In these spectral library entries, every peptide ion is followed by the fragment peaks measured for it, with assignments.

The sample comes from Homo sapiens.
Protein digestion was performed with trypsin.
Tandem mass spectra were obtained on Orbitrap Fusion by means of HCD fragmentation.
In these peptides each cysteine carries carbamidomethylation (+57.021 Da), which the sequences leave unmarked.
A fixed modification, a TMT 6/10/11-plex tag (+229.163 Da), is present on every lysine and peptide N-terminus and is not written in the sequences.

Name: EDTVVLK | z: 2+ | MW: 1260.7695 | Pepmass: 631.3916
Ion m/z|Int.|ion
121.089|78|
176.297|78|
212.103|236|
226.276|562|
230.170|999|whole tag
248.180|117|
276.460|77|
298.097|80|
330.588|70|
331.218|87|a1
343.251|92|
359.209|101|b1
376.275|567|y1
393.729|111|
446.246|103|a2
474.241|245|b2
489.358|464|y2
545.280|147|
575.286|105|b3
600.344|116|
608.273|96|
628.312|111|
649.391|481|
674.357|216|b4
692.314|136|
699.349|270|
763.353|101|
773.417|106|b5
786.456|90|
788.544|107|y5
830.398|147|
886.510|92|b6
901.478|164|
1044.498|174|
1087.633|92|
1103.666|219|
1104.636|291|
1105.661|90|
1106.627|154|
//
Probability: 0.98

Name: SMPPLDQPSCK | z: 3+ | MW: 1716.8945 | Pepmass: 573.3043
Ion m/z|Int.|ion
120.081|40|
133.061|68|
157.097|46|internal PS-CO
170.523|19|
173.149|20|
175.118|55|
175.156|26|
176.160|30|
179.511|16|
181.097|25|
185.092|29|internal PS
210.627|218|
224.626|45|
226.271|132|
230.169|304|whole tag
244.094|23|internal DQ
248.180|44|
268.658|20|y2^2+
273.151|154|
281.864|21|
312.172|28|y3^2+
313.240|18|
313.322|17|
317.201|167|b1
321.677|66|
326.171|52|internal PLD
360.242|35|
360.698|96|y4^2+
376.276|197|y1
415.721|39|y5-H2O^2+
420.247|112|a2
423.223|135|internal PPLD
430.230|32|b2-H2O
440.250|24|
447.240|34|
448.241|999|b2
450.238|23|
460.234|23|
461.319|53|
471.419|18|
501.304|18|
536.305|222|y2
543.834|64|
545.298|59|b3
551.281|38|internal PPLDQ
623.336|328|y3
633.320|83|
719.386|26|
720.389|374|y4
727.439|58|a5
755.430|90|b5
831.424|66|y5-NH3
870.459|149|b6
998.515|23|b7
//
Probability: 0.99

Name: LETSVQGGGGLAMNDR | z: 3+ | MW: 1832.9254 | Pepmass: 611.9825
Ion m/z|Int.|ion
120.081|18|
140.082|31|
143.118|73|internal GL-CO
153.065|23|
158.092|69|y1-NH3
159.112|35|
168.077|22|
169.060|38|
171.113|25|internal GL
172.071|35|internal GGG
175.090|33|internal AM-CO
175.119|434|y1
176.160|17|
185.096|17|
185.130|20|internal LA
186.087|59|internal QG
198.087|21|
201.098|26|
203.084|32|internal AM
226.083|21|
226.284|56|
228.135|60|internal VQ
229.092|50|internal GGGG
230.075|21|internal ND
230.170|131|whole tag
238.082|31|
242.150|21|internal GLA
243.109|19|internal QGG
246.090|21|internal MN
248.180|39|
255.108|35|
257.161|22|
273.119|42|y2-NH3
283.104|64|
290.146|54|y2
300.128|26|internal QGGG
312.130|33|
312.681|133|
314.182|60|
315.259|48|a1
321.195|22|
321.688|53|
340.123|107|
342.179|25|internal VQGG
343.254|136|b1
348.219|24|
352.118|19|
370.137|42|
371.222|33|
376.273|31|
385.219|26|
387.161|84|y3-NH3
404.188|99|y3
425.216|39|
453.211|27|
472.296|210|b2
472.764|35|
473.311|32|
501.178|19|
518.201|45|y4-NH3
529.243|49|y11-H2O^2+
529.330|20|
535.228|267|y4
545.351|38|a3
555.332|113|b3-H2O
572.344|20|
573.343|309|b3
589.250|22|
598.347|22|
602.362|17|
606.265|531|y5
616.353|47|
624.353|47|
630.365|28|
632.381|177|a4
641.365|21|
642.365|517|b4-H2O
659.376|42|
660.375|999|b4
713.439|40|
719.342|87|
731.449|160|a5
741.436|135|b5-H2O
756.454|24|
758.452|31|
759.444|290|b5
776.351|91|
777.379|34|
833.395|134|y8
887.502|68|b6
890.412|199|y9
930.402|32|y10-NH3
944.524|18|b7
947.433|547|y10
1001.546|19|b8
1057.489|22|y11-H2O
1058.467|120|y11-NH3
1075.494|104|y11
1098.553|23|b10-NH3
1115.583|60|b10
//
Probability: 0.99

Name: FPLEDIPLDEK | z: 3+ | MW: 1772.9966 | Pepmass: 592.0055
Ion m/z|Int.|ion
120.080|561|F immonium
120.089|50|
136.075|333|
147.075|53|
159.092|78|
165.268|51|
173.130|51|
175.119|99|
183.149|351|internal PL-CO
199.071|57|
201.123|58|
211.145|144|internal PL
226.256|253|
226.288|199|
227.065|117|
229.120|80|
230.170|998|whole tag
230.197|88|
248.182|113|
263.103|62|
282.182|138|
310.176|109|
315.262|61|
326.172|68|internal DIP
343.254|77|
363.338|48|
376.275|999|y1
377.236|250|b1
377.287|565|
378.285|83|
415.742|77|y5^2+
447.306|45|
455.219|85|
463.310|126|
477.326|61|
489.361|116|
505.322|272|y2
520.289|57|
521.286|50|y7-NH3^2+
542.357|81|
547.392|135|
574.346|190|
587.370|120|b3
602.350|58|
620.343|433|y3
631.397|158|
716.408|96|b4
733.426|290|y4
744.461|57|
830.472|306|y5
831.443|821|b5
1097.465|68|
1407.264|60|
//
Probability: 0.99

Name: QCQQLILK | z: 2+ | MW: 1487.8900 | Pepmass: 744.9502
Ion m/z|Int.|ion
120.081|25|
133.042|43|C(cam) immonium
136.076|33|
157.132|21|
159.133|24|
167.081|34|
173.149|88|
175.118|67|
175.156|57|
186.087|22|
186.152|88|
188.159|63|
226.118|65|
226.264|116|
230.169|999|whole tag
233.128|48|
247.196|39|
248.180|226|
261.121|40|
289.095|70|internal CQ
301.205|24|
329.240|23|
330.231|138|a1
344.213|54|
358.227|280|b1
375.272|28|
376.274|528|y1
403.727|36|
411.268|23|
417.152|71|internal CQQ
417.724|54|
447.313|35|
459.278|23|
474.262|28|
489.359|338|y2
490.262|82|a2
495.311|25|
504.329|28|
505.318|38|
517.281|36|
518.258|117|b2
530.239|59|internal CQQL
531.789|27|
535.282|33|
544.348|21|
545.347|26|
566.802|28|
570.351|43|
575.821|22|
601.863|46|
602.449|178|y3
603.444|30|
610.378|33|
618.323|97|a3
630.838|29|
631.338|35|
633.376|51|
643.321|32|
645.375|33|
646.314|151|b3
651.897|34|
658.394|45|
663.347|54|
665.895|79|
669.397|27|
697.378|62|
699.433|27|
701.404|22|
715.529|125|y4
717.416|30|
729.372|26|
730.392|33|
734.423|56|
736.444|123|precursor-NH3^2+
757.343|25|b4-NH3
774.375|386|b4
818.428|22|
826.561|31|y5-NH3
842.427|32|
843.597|75|
859.462|95|a5
870.435|39|b5-NH3
887.459|454|b5
971.639|33|y6
972.551|54|a6
983.500|30|
1000.542|301|b6
1010.549|24|
1044.575|26|
1113.628|146|b7
1131.674|155|y7
1132.660|52|
1259.730|63|
1313.745|40|
1315.747|46|
1316.738|63|
1318.709|24|
1330.770|213|
1333.774|267|
1334.778|309|
//
Probability: 0.99

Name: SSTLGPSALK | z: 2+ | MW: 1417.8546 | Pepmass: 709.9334
Ion m/z|Int.|ion
173.149|22|
175.118|14|
175.156|14|
186.152|12|
188.159|14|
226.285|11|
230.170|294|whole tag
315.258|78|
317.200|27|b1
343.253|123|
376.277|56|y1
404.232|19|b2
477.285|16|a3
479.325|20|
489.359|23|y2
498.824|13|
505.280|41|b3
506.319|24|
507.319|63|
512.320|22|
512.822|48|
524.347|25|
548.355|10|
549.359|11|
550.362|46|
560.398|14|y3
590.368|17|a4
594.349|16|
618.366|33|b4
621.343|127|
622.345|999|
665.389|10|
675.387|30|b5
679.366|14|
681.383|190|
691.367|16|
744.482|34|y5
801.501|54|y6
859.473|14|b7
914.583|15|y7
930.509|21|b8
1015.630|12|y8
1043.600|12|b9
1102.667|11|y9
1189.696|14|
1260.716|40|
1262.716|38|
1263.725|49|
//
Probability: 0.99